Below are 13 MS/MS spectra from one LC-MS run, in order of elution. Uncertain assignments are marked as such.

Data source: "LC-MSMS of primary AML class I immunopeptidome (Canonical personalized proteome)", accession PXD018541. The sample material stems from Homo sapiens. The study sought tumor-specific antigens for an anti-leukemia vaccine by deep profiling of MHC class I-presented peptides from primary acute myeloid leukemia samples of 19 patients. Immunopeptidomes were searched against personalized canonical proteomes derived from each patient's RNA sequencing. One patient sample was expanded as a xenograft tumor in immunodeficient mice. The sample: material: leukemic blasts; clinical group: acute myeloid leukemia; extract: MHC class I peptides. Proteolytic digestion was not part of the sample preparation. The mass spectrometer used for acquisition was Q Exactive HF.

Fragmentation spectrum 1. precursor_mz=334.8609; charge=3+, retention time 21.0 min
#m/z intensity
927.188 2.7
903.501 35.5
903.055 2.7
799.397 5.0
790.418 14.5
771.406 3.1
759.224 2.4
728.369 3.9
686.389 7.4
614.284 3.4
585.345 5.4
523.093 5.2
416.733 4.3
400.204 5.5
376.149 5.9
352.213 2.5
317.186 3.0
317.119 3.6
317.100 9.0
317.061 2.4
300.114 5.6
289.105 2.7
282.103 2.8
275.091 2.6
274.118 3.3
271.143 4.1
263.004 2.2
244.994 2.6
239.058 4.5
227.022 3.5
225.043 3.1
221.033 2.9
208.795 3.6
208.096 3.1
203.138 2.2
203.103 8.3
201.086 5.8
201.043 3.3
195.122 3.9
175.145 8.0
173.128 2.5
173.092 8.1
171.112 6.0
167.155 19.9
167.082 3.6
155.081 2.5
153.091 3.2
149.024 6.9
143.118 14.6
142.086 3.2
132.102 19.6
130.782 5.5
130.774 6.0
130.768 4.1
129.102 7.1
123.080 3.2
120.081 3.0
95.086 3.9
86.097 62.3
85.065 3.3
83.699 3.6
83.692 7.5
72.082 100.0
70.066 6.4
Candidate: no confident match
Precursor neutral mass: 1001.561 Da

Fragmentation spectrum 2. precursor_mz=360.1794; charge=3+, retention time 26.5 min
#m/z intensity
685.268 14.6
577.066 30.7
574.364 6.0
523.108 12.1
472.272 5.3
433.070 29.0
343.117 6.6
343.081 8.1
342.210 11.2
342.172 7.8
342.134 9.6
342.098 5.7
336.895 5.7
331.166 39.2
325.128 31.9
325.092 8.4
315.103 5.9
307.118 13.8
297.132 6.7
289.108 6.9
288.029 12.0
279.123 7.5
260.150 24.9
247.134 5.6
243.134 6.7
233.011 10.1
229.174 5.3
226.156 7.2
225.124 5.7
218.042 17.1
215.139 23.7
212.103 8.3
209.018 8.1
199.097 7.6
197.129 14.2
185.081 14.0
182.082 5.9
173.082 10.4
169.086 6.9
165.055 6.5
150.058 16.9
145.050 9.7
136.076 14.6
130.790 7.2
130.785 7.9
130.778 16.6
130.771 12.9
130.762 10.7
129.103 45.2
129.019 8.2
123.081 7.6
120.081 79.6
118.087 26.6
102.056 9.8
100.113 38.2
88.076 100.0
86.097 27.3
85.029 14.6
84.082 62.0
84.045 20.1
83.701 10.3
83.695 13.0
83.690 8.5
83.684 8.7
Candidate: unidentified
Precursor neutral mass: 1077.516 Da

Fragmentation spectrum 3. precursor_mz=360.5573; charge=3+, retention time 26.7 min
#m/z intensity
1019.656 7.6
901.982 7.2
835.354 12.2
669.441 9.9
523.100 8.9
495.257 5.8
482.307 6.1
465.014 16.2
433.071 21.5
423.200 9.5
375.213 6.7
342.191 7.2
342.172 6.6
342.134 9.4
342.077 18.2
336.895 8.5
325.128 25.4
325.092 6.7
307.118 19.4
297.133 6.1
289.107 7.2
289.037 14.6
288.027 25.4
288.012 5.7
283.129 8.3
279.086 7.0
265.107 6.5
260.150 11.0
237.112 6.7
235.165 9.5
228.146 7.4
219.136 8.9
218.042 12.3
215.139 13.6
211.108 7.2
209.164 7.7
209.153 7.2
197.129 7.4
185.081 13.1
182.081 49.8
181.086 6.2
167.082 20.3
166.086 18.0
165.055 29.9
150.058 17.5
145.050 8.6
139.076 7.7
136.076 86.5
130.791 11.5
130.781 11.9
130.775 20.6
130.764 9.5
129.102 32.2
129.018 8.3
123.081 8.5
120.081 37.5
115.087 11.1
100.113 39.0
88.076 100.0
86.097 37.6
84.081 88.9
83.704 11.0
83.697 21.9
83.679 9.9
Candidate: KLARSLKTY (very likely)
Precursor neutral mass: 1078.650 Da
Peak identities: 84.081 is imm(K-NH3); 86.097 is imm(L/I); 136.076 is imm(Y); 182.081 is y1; 235.165 is b4++; 283.129 is y2; 375.213 is y6-H2O++; 669.441 is b6

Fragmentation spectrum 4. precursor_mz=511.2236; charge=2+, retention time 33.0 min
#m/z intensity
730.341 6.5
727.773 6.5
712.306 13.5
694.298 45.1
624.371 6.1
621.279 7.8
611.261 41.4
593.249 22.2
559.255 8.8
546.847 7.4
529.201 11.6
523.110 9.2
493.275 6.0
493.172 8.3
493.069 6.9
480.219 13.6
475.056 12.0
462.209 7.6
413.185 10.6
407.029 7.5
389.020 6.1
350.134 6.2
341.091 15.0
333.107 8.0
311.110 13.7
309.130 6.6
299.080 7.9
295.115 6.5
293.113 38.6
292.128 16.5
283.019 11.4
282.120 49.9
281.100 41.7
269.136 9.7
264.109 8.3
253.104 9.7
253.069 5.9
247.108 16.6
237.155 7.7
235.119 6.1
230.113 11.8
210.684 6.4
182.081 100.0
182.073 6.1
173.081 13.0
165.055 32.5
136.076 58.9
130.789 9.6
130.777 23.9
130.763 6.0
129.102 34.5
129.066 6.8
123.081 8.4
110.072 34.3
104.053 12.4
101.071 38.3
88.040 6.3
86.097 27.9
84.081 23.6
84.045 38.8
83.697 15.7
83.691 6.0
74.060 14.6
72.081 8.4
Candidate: SGHPTMTQY (very likely)
Precursor neutral mass: 1020.433 Da
Peak identities: 74.060 is imm(T); 84.045 is imm(Q-NH3); 101.071 is imm(Q); 104.053 is imm(M); 110.072 is imm(H); 136.076 is imm(Y); 182.081 is y1; 230.113 is internal-TQ; 235.119 is internal-HP; 264.109 is b3-H2O; 282.120 is b3; 292.128 is y2-H2O; 293.113 is y2-NH3; 462.209 is b5-H2O; 480.219 is b5; 559.255 is internal-PTMTQ; 593.249 is b6-H2O; 611.261 is b6; 694.298 is b7-H2O; 712.306 is b7

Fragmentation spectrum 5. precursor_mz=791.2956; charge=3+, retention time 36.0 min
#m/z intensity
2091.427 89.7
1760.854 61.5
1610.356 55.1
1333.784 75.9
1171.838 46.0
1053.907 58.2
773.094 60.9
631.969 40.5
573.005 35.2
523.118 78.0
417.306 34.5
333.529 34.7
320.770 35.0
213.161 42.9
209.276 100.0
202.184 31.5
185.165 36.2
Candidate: no reliable match
Precursor neutral mass: 2370.865 Da

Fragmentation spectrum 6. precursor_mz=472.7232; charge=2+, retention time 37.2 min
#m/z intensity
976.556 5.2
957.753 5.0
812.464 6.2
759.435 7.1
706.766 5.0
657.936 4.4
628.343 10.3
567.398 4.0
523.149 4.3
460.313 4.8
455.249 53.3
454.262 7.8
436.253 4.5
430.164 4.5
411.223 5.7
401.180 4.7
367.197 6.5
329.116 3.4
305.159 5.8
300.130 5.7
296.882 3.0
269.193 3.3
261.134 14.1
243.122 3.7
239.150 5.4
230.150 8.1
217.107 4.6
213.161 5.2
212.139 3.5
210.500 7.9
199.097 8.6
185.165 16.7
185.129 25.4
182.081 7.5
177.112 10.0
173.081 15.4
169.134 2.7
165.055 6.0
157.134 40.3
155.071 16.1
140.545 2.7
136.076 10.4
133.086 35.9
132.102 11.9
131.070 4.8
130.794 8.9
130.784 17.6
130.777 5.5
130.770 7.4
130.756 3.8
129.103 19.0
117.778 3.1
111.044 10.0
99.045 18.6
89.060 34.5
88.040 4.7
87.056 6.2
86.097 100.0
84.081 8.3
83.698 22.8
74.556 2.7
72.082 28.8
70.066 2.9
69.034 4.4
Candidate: no reliable match
Precursor neutral mass: 943.432 Da

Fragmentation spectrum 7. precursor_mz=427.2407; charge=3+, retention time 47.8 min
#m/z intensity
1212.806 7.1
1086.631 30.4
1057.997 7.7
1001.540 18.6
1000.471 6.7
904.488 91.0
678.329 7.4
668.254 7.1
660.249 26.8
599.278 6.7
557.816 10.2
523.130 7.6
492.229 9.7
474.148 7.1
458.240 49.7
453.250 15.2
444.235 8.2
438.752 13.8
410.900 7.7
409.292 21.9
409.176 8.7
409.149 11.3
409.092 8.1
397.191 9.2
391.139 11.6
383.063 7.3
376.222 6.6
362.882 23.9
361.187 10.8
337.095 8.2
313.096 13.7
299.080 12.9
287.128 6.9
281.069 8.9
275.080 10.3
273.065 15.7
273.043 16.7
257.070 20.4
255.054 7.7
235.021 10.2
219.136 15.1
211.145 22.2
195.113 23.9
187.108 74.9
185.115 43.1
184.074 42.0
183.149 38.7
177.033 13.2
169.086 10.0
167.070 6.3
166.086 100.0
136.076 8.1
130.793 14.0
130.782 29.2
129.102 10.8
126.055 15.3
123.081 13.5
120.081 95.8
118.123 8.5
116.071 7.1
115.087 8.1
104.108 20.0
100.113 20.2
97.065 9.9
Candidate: KYRRYHPLF (toss-up)
Precursor neutral mass: 1278.700 Da
Peak identities: 120.081 is imm(F); 136.076 is imm(Y); 166.086 is y1; 376.222 is y3; 444.235 is b6-NH3++; 557.816 is b8++; 904.488 is b6; 1001.540 is b7

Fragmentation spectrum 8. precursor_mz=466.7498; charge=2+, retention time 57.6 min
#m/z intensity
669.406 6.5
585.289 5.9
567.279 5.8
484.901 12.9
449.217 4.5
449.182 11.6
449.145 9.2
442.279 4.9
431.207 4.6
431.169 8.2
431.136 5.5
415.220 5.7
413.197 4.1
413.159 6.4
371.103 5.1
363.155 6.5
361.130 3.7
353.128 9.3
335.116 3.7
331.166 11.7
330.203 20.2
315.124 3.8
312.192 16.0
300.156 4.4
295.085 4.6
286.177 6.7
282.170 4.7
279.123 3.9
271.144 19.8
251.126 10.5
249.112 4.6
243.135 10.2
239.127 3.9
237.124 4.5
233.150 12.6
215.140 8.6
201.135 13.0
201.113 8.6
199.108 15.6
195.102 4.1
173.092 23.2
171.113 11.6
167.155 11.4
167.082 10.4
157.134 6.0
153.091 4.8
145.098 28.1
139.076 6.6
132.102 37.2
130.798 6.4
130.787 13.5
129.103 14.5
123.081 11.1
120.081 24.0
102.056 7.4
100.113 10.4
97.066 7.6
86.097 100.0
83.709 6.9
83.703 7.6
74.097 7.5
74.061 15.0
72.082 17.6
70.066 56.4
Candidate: TAIESTPTL (very likely)
Precursor neutral mass: 931.485 Da
Peak identities: 70.066 is imm(P); 74.061 is a1; 86.097 is imm(L/I); 102.056 is imm(E); 132.102 is y1; 145.098 is a2; 171.113 is internal-TP-CO; 173.092 is b2; 199.108 is internal-TP; 215.140 is y2-H2O; 233.150 is y2; 243.135 is internal-IE; 286.177 is b3; 300.156 is internal-TPT; 312.192 is y3-H2O; 330.203 is y3; 415.220 is b4; 585.289 is b6-H2O

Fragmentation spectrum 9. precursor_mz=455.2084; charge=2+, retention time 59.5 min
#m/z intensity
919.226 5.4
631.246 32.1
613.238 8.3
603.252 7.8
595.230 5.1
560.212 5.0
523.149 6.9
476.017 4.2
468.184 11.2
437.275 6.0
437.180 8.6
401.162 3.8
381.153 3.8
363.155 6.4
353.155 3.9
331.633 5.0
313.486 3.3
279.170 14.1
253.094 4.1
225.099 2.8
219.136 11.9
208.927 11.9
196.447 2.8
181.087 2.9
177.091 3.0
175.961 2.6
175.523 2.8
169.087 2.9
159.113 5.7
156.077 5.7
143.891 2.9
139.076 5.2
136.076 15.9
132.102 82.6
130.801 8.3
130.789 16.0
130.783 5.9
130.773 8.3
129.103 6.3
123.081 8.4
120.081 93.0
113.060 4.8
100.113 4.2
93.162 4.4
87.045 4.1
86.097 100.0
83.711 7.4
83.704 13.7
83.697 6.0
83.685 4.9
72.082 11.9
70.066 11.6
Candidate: no confident match
Precursor neutral mass: 908.402 Da

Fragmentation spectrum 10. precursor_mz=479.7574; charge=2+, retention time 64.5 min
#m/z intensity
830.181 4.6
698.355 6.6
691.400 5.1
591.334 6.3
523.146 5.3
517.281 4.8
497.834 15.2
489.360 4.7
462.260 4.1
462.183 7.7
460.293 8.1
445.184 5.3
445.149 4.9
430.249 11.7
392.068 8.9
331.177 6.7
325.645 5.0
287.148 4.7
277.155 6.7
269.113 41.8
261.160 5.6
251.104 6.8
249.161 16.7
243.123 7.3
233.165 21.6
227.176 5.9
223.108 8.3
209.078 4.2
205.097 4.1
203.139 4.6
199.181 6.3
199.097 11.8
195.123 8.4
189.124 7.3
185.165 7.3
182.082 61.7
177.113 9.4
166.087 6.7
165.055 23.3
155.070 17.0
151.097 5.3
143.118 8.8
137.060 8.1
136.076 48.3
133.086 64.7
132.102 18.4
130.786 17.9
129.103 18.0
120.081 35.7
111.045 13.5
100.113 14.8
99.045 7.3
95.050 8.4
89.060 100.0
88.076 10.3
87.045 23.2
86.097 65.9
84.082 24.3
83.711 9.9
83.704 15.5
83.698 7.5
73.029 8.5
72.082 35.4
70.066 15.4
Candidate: FIKAMVSY (very likely)
Precursor neutral mass: 957.500 Da
Peak identities: 72.082 is imm(V); 84.082 is imm(K-NH3); 86.097 is imm(L/I); 120.081 is imm(F); 136.076 is imm(Y); 182.082 is y1; 233.165 is a2; 251.104 is y2-H2O; 261.160 is b2; 269.113 is y2; 430.249 is internal-KAMV; 460.293 is b4; 591.334 is b5; 698.355 is y6

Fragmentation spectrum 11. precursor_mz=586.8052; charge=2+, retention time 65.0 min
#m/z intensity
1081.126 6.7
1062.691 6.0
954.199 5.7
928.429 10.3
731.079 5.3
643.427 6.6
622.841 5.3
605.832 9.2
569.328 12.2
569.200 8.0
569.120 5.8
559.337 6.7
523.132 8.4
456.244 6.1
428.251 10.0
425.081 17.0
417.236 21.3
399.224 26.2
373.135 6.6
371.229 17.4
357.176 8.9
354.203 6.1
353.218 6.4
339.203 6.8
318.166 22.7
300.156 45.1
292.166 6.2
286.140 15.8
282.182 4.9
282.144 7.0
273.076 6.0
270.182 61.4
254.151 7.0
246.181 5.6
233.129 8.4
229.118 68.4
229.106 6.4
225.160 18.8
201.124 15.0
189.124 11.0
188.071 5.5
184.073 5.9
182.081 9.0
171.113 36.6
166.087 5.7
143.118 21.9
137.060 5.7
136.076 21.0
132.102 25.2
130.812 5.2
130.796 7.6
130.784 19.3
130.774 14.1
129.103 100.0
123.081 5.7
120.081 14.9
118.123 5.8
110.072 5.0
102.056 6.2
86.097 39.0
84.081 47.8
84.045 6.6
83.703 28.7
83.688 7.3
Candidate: unknown
Precursor neutral mass: 1171.596 Da

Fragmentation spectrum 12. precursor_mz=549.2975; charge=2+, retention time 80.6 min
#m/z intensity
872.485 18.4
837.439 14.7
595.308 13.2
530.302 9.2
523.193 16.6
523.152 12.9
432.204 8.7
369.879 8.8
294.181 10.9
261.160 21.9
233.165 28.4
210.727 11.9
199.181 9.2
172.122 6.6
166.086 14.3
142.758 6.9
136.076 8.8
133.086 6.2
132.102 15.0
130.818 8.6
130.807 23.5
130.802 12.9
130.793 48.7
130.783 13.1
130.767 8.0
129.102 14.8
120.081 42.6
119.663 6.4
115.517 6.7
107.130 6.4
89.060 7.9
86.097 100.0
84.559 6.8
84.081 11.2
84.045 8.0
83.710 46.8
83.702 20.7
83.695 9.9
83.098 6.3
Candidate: LFIEATEKF (likely)
Precursor neutral mass: 1096.580 Da
Peak identities: 84.045 is imm(E-H2O); 84.081 is imm(K-NH3); 86.097 is imm(L/I); 120.081 is imm(F); 166.086 is y1; 233.165 is a2; 261.160 is b2; 294.181 is y2; 595.308 is y5; 837.439 is y7

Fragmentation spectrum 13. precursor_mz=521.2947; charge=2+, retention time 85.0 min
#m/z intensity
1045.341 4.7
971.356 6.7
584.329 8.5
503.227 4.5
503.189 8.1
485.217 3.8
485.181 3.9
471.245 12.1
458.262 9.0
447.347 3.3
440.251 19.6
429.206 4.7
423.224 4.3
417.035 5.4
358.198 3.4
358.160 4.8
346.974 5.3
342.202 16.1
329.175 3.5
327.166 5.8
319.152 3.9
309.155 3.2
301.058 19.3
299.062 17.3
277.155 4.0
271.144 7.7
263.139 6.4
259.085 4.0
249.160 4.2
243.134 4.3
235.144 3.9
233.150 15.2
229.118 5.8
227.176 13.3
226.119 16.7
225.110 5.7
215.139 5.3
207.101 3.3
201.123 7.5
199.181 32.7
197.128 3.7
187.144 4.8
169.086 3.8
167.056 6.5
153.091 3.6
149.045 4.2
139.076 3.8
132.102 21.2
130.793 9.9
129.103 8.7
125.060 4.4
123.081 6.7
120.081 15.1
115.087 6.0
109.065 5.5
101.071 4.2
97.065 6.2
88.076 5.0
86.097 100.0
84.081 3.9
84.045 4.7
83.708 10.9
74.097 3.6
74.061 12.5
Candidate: ILDIEPQTL (very likely)
Precursor neutral mass: 1040.575 Da
Peak identities: 74.061 is imm(T); 84.045 is imm(E-H2O); 86.097 is imm(L/I); 101.071 is imm(Q); 132.102 is y1; 199.181 is a2; 201.123 is internal-LD-CO; 215.139 is y2-H2O; 226.119 is internal-PQ; 227.176 is b2; 229.118 is internal-LD; 233.150 is y2; 243.134 is internal-IE; 309.155 is internal-PQT-H2O; 327.166 is internal-PQT; 342.202 is b3; 358.160 is internal-DIE; 440.251 is y4-H2O; 458.262 is y4; 471.245 is internal-LDIE; 584.329 is b5